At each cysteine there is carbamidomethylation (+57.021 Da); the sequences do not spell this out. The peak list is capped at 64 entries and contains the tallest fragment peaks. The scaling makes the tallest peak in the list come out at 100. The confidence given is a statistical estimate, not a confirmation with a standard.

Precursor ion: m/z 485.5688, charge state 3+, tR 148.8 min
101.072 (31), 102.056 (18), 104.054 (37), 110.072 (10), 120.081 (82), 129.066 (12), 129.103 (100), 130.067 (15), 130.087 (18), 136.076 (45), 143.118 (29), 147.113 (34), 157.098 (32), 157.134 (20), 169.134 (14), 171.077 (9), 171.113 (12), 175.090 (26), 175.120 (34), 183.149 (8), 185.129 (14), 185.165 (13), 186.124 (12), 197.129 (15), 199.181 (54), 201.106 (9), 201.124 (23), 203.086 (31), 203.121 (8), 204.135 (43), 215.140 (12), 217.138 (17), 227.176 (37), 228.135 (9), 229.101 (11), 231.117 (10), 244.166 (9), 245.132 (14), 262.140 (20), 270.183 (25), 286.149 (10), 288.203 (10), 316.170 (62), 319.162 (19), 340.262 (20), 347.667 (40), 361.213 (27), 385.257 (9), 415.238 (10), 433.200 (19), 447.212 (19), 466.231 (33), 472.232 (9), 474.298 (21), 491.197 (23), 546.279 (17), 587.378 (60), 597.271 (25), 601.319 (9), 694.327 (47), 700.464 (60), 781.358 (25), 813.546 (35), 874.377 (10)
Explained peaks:
147.113 y1 +K
204.135 y2 +G
319.162 y3 +D
466.231 y4 +F
597.271 y5 +M
694.327 y6 +P
347.667 y6++
781.358 y7 +S
203.086 b2 +MA
316.170 b3 +I
447.212 b4 +M
546.279 b5 +V
129.103 y1-H2O
130.087 y1-NH3
186.124 y2-H2O
175.090 a2
415.238 int AIMV
491.197 int PMFD
101.072 Imm-Q
104.054 Imm-M
120.081 Imm-F
What it could be:
  MAIMVQSPMFDGK: near certain
Mass error: +5.4 ppm
Intensity explained: 46%
Bonds covered: 11 of 12
Protein: Poly [ADP-ribose] polymerase 1 (PARP1, P09874)
Protein positions: 35-47

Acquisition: The origin of the sample is Homo sapiens. Recorded for this sample: material: colorectal tissue, microdissected cells (FFPE); clinical group: adenoma. The digesting enzyme was trypsin. Fragmentation used: HCD.